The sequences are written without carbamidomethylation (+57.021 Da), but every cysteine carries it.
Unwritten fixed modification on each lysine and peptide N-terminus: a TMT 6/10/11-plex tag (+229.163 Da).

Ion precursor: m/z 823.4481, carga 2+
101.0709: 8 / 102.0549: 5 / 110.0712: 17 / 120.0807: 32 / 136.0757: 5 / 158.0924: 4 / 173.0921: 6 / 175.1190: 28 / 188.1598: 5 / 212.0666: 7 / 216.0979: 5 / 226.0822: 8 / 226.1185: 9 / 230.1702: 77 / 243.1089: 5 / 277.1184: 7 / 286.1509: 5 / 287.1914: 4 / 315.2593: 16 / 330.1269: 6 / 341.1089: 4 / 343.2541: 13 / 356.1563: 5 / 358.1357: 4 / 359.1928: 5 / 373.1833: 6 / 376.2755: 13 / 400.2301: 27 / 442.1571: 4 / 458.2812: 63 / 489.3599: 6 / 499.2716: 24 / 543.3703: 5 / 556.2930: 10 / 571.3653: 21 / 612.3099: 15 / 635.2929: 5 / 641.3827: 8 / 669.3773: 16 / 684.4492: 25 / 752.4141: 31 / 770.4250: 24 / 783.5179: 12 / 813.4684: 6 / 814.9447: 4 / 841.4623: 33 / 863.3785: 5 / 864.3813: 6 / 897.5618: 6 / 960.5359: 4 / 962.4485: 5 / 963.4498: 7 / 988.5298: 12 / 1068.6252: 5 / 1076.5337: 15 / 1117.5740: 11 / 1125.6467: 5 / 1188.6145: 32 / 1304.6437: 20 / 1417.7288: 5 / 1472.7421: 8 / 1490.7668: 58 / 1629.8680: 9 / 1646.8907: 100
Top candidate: IDILVNNGGMSQR
Est. probability: 99%
Mods: only the fixed ones
Chemical formula: C66[13C]4H121N20[15N]O22S
Calculated monoisotopic mass: 1644.8820 Da
Precursor error: -0.2 ppm
Explained intensity: 36%
Bond coverage: 10 of 12
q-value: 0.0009
Source protein: Dehydrogenase/reductase SDR family member 7 (DHRS7, Q9Y394)
Fragment annotation:
101.07  imm Q
158.09  y1-NH3
175.12  y1
230.17  intact tag
286.15  y2-NH3
315.26  a1
343.25  b1
373.18  y3-NH3
458.28  b2
543.37  a3
571.37  b3
635.29  y6
684.45  b4
783.52  b5
863.38  y8
897.56  b6
962.45  y9
1068.63  b8
1125.65  b9
1188.61  y11

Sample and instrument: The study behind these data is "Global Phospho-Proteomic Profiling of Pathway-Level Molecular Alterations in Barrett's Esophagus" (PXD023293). The specimen is from Homo sapiens. Sample details: material: esophageal biopsy; multiplexed: Barrett's esophagus, paired adjacent normal and non-Barrett's control biopsies. The sample was digested using trypsin. Instrument | Q Exactive HF-X. Multiply charged fragments may be listed at their singly charged m/z, since the data were charge-deconvoluted.